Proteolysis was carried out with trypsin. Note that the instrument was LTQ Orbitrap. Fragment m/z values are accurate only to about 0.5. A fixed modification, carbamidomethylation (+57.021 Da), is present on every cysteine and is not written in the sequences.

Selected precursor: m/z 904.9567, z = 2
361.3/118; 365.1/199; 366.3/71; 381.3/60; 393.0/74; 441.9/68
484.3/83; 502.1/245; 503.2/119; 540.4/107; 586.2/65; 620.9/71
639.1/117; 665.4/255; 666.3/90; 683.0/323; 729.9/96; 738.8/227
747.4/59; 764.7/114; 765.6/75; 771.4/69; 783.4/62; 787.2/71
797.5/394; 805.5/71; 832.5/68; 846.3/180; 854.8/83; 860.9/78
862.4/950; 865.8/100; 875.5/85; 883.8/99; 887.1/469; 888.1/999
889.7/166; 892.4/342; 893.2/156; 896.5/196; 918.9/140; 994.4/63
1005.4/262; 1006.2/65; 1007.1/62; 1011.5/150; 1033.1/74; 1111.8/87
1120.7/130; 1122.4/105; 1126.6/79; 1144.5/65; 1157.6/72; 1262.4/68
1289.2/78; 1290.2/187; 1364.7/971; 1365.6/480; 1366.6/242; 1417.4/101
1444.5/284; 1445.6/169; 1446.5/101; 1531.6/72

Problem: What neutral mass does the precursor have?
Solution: With 1.00728 as the proton mass, (m/z − 1.00728) × 2 = 1807.899 Da.

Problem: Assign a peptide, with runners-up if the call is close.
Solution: TNTQPFDLQVYHPSR(+6) [99%]

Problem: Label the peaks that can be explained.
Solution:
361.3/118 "?"; 365.1/199 "y(3)"; 366.3/71 "y(3) M+1"; 381.3/60 "?"; 393.0/74 "?"; 441.9/68 "?"
484.3/83 "?"; 502.1/245 "y(4)"; 503.2/119 "?"; 540.4/107 "?"; 586.2/65 "?"; 620.9/71 "?"
639.1/117 "?"; 665.4/255 "y(5)"; 666.3/90 "y(5) M+1"; 683.0/323 "y(11)^2"; 729.9/96 "?"; 738.8/227 "?"
747.4/59 "?"; 764.7/114 "?"; 765.6/75 "?"; 771.4/69 "b(13)^2"; 783.4/62 "?"; 787.2/71 "b(7)-NH3"
797.5/394 "y(13)^2"; 805.5/71 "?"; 832.5/68 "?"; 846.3/180 "?"; 854.8/83 "y(14)^2"; 860.9/78 "?"
862.4/950 "?"; 865.8/100 "?"; 875.5/85 "?"; 883.8/99 "?"; 887.1/469 "?"; 888.1/999 "?"
889.7/166 "?"; 892.4/342 "y(7)"; 893.2/156 "?"; 896.5/196 "?"; 918.9/140 "?"; 994.4/63 "?"
1005.4/262 "y(8)"; 1006.2/65 "y(8) M+1"; 1007.1/62 "?"; 1011.5/150 "?"; 1033.1/74 "?"; 1111.8/87 "?"
1120.7/130 "y(9)"; 1122.4/105 "?"; 1126.6/79 "b(10)-H2O"; 1144.5/65 "b(10)"; 1157.6/72 "?"; 1262.4/68 "?"
1289.2/78 "?"; 1290.2/187 "?"; 1364.7/971 "y(11)"; 1365.6/480 "y(11) M+1"; 1366.6/242 "?"; 1417.4/101 "?"
1444.5/284 "b(12)"; 1445.6/169 "b(12) M+1"; 1446.5/101 "?"; 1531.6/72 "?"

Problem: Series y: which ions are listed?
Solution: y3, y4, y5, y7, y8, y9, y11, y13 and y14.

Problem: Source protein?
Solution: Prolow-density lipoprotein receptor-related protein 1 (Lrp1, Q91ZX7), residues 1519 to 1533.